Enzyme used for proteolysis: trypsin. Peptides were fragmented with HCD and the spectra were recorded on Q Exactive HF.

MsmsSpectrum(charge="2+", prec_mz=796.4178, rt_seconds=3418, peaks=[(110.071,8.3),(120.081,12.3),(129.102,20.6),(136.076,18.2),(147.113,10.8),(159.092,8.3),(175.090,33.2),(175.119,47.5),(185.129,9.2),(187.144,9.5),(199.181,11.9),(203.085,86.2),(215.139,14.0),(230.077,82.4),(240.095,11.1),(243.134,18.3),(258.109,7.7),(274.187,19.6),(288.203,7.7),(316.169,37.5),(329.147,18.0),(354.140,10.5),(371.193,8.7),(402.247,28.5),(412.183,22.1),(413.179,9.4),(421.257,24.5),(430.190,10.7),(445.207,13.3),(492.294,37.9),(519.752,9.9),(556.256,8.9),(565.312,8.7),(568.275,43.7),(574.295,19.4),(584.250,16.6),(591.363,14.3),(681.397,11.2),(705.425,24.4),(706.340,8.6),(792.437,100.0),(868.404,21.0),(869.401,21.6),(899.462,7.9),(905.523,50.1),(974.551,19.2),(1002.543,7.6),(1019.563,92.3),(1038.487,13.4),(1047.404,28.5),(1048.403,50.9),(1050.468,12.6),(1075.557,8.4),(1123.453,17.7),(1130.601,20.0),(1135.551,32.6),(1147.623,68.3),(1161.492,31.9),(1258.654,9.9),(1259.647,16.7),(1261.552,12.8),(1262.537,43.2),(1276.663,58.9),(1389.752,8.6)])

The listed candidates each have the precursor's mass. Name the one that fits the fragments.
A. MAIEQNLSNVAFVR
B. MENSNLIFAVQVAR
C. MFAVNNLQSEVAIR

Candidate A. Series b and y, matched ions: 14 for A, 1 for B and 2 for C.

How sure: confident
Peak identities: 175.12 -> y1, 274.19 -> y2, 421.26 -> y3, 492.29 -> y4, 591.36 -> y5, 792.44 -> y7, 905.52 -> y8, 1019.56 -> y9, 1147.62 -> y10, 1276.66 -> y11, 1389.75 -> y12, 203.09 -> b2, 316.17 -> b3, 445.21 -> b4, 1002.54 -> y9-NH3, 1130.60 -> y10-NH3, 565.31 -> y10-H2O++, 1258.65 -> y11-H2O, 1259.65 -> y11-NH3, 175.09 -> a2, 185.13 -> int AI, 215.14 -> int IE-CO, 243.13 -> int IE, 258.11 -> int EQ, 371.19 -> int IEQ, 120.08 -> immonium F